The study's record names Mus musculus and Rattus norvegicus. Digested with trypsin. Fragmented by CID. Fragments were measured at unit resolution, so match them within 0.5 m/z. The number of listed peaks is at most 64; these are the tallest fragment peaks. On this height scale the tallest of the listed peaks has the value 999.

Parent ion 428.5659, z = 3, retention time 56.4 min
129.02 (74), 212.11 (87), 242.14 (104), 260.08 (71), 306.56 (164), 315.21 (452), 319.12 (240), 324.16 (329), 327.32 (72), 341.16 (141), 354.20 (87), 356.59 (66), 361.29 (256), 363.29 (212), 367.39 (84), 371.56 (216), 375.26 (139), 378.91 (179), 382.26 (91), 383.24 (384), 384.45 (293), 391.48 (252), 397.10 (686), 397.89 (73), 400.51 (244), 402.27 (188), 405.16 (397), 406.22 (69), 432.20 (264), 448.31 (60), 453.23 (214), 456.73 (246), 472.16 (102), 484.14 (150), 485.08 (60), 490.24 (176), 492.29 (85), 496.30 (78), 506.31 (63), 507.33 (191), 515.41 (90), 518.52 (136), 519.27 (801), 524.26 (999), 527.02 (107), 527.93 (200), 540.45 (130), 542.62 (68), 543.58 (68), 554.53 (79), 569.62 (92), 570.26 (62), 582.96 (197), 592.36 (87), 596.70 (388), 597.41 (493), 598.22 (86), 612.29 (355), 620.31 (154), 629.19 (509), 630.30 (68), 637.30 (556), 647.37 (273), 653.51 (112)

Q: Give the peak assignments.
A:
- 361.29: y2 +WR
- 432.20: y3 +A
- 519.27: y4 +S
- 260.08: y4^2+
- 647.37: y5 +Q
- 324.16: y5^2+
- 212.11: b2 +NP
- 354.20: b4 +AA
- 524.26: b6 +GL
- 637.30: b7 +I
- 319.12: b7^2+
- 383.24: b8^2+ +Q
- 506.31: b6-18

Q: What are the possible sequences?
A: NPAAGLIQSAWR 99%

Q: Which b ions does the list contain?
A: b2, b4, b6, b7 and b8.

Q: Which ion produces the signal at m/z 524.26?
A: m/z 524.26 is b6: the first 6 residues (NPAAGL), charge 1+.

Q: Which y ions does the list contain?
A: y2, y3, y4 and y5.